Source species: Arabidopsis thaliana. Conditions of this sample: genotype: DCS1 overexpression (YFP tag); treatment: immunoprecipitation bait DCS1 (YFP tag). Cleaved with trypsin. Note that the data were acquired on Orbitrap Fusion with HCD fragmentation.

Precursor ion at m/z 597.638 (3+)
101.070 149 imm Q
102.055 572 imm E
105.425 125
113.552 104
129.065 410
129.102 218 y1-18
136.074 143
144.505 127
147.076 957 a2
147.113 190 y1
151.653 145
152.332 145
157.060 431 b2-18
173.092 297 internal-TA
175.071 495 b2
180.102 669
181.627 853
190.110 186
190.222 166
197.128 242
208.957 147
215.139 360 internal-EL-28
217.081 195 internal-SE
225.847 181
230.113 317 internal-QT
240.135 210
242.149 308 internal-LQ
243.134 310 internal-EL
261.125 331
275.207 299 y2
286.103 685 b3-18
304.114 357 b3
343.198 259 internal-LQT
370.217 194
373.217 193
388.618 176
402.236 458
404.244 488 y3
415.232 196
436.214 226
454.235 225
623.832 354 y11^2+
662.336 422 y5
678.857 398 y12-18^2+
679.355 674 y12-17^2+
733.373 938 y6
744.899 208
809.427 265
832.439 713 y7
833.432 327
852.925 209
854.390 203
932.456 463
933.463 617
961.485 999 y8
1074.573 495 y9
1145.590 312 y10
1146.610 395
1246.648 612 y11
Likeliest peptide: SSELQTAIEVAEEEKK (prob. 0.99)
Modified residues: none; Elemental formula: C75H127N19O31; Monoisotopic mass: 1789.8945 Da; Matched intensity: 60%; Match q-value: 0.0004; Observed mass: 1789.892 Da; Order not shown by the fragments: L4-Q5